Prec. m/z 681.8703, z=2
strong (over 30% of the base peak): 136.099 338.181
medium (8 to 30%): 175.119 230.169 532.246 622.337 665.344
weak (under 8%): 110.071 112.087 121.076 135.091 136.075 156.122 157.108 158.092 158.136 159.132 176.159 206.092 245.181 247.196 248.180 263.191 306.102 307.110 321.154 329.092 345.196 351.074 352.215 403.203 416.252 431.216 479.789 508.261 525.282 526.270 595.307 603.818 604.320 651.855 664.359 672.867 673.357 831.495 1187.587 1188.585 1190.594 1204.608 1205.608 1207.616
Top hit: [TMT6plex]-K[TMT6plex]EDENNR (90%)
Modifications: a TMT 6/10/11-plex tag on the N-terminus and a TMT 6/10/11-plex tag on K1; Chemical formula: C50[13C]8H97N15[15N]2O20; Share of listed intensity explained: 18%; Bonds covered: 3 of 6; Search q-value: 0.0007; From protein: Protein HEXIM1 (Hexim1, Q8R409); Observed mass: 1361.726 Da
Marked peaks:
175.119  y1
403.203  y3
532.246  y4
831.495  b3
157.108  y1-H2O
158.092  y1-NH3
672.867  precursor-H2O 2+
673.357  precursor-NH3 2+
112.087  imm. R-NH3
230.169  whole tag

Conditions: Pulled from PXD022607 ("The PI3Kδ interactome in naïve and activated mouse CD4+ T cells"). Species: Mus musculus. Experimental condition: material: CD4+ T cell blasts; extract: streptavidin affinity purification; mixed: p110δ-AviTag vs control pull-down, unstimulated vs TCR-stimulated. Digestion was done with trypsin. These are HCD spectra acquired on Q Exactive Plus.